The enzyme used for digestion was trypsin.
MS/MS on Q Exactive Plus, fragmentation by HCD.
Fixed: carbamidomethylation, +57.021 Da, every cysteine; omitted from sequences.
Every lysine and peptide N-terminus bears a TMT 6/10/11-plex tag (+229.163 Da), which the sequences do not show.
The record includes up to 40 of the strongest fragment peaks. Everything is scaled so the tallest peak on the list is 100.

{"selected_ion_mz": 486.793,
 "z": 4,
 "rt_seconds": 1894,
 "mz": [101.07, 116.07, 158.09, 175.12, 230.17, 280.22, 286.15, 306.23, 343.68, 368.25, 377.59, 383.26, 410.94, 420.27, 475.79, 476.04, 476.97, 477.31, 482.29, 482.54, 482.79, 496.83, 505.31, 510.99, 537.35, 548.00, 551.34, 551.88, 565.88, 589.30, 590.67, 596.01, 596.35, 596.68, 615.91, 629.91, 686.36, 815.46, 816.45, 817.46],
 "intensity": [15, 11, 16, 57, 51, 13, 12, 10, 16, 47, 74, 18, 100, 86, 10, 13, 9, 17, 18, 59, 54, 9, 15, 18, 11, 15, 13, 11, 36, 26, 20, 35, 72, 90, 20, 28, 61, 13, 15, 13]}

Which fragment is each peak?
101.07 [Imm-Q] | 158.09 [y1-17] | 175.12 [y1] | 230.17 [whole tag] | 286.15 [y2-17] | 343.68 [y6^2] | 377.59 [b4^3] | 420.27 [b5^3] | 482.29 [parent-18^4] | 482.54 [parent-17^4] | 482.79 [parent-17^4 isotope] | 505.31 [b8^3] | 548.00 [b9^3] | 565.88 [b4^2] | 589.30 [y5] | 629.91 [b5^2] | 686.36 [y6]

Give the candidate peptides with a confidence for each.
- KKGEQPTGQQR (0.99)

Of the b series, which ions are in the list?
b4, b5, b8 and b9.

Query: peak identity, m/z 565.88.
m/z 565.88 = b4^2; the first 4 residues (KKGE), charge 2+.

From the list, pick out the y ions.
y1, y5 and y6.

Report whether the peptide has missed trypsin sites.
Cleavage did not occur after K1 and K2; the total is 2.